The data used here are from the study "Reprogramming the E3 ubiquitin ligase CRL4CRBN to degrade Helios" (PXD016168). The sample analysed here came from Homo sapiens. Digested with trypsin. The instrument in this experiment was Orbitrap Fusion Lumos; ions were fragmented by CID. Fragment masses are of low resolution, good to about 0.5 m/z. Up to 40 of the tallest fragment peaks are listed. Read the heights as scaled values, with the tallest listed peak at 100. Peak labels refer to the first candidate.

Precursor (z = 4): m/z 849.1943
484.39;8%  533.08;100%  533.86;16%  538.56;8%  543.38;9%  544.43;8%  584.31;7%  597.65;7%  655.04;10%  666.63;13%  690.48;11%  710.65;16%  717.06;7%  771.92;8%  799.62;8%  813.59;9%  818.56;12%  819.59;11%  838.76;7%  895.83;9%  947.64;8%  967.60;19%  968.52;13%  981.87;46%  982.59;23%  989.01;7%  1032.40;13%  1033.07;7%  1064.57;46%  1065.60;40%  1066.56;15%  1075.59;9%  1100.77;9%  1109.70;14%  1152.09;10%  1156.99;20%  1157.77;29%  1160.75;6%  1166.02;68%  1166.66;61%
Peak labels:
y5	584.31
y7 +SQ	799.62
y9 +PA	967.60
y9(2+)	484.39
y10 +P	1064.57
y10(2+)	533.08
y14(2+)	717.06
y15(2+) +K(tmt)	895.83
y15(3+)	597.65
y18(2+) +SAD	1032.40
b3 +(tmt)-AEL	543.38
b4 +F	690.48
b5 +Q	818.56
b7 +QE	1075.59
b13(2+)	981.87
b17(2+)	1166.02
y9 iso1	968.52
Likeliest peptide: (tmt)-AELFQQEQQSADK(tmt)PASLPPASQASNHR, 99%
Monoisotopic mass: 3392.7479 Da | Error: +0.1 ppm | Matched intensity: 52% | Taxon: Homo sapiens | Order not fixed by the main ion series: A1-L3, Q6-E7, S10-D12, P14-L17, P19-A20, S21-Q22, A23-R27